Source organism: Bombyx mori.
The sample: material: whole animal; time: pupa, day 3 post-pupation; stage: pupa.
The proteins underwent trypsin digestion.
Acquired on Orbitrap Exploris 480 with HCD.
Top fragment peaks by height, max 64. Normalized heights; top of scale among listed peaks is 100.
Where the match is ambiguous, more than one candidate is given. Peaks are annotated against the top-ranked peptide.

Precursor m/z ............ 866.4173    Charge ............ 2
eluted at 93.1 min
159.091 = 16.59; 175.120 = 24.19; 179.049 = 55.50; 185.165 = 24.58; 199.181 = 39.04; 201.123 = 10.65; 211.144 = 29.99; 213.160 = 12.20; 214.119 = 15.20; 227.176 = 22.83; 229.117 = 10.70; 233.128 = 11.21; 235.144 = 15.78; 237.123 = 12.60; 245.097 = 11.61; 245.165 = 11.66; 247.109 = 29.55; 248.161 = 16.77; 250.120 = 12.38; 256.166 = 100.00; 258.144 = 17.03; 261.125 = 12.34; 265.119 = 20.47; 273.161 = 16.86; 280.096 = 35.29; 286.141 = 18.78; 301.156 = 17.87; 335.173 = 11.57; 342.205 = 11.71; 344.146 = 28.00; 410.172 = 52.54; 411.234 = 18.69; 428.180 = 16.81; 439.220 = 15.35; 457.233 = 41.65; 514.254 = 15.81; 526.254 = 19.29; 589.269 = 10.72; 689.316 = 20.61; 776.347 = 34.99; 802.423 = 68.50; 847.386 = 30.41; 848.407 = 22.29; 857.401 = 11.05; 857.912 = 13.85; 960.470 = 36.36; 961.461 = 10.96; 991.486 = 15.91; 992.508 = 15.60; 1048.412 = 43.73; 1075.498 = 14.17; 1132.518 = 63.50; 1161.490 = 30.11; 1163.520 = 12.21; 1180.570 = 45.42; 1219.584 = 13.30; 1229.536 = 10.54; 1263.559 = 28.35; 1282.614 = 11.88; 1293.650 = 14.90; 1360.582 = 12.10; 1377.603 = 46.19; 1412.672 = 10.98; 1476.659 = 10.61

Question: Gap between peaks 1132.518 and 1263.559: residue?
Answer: For a gap of 131.041, the match is methionine (M), with residue mass 131.040.

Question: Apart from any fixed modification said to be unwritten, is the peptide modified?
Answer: No, none to report.

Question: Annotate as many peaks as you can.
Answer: 248.161 = y_2 +TK; 526.254 = y_4 +DY; 689.316 = y_5 +Y; 776.347 = y_6 +S; 847.386 = y_7 +A; 960.470 = y_8 +L; 1075.498 = y_9 +D; 1132.518 = y_10 +G; 1263.559 = y_11 +M; 1377.603 = y_12 +N; 1476.659 = y_13 +V; 256.166 = b_3 +AAL; 1360.582 = y_12-NH3; 857.912 = p-NH3^2+; 286.141 = int GDL

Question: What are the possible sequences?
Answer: AALVNMGDLASYDYTK
Match probability: 99%
Other contenders: n/a

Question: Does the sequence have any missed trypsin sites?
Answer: The peptide contains none.

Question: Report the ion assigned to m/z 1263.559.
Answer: At m/z 1263.559: y_11, corresponding to the last 11 residues (MGDLASYDYTK), charge 1+.

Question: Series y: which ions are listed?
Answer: y2, y4, y5, y6, y7, y8, y9, y10, y11, y12 and y13.

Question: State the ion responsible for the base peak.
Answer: m/z 256.166 = b_3; the first 3 residues (AAL), charge 1+.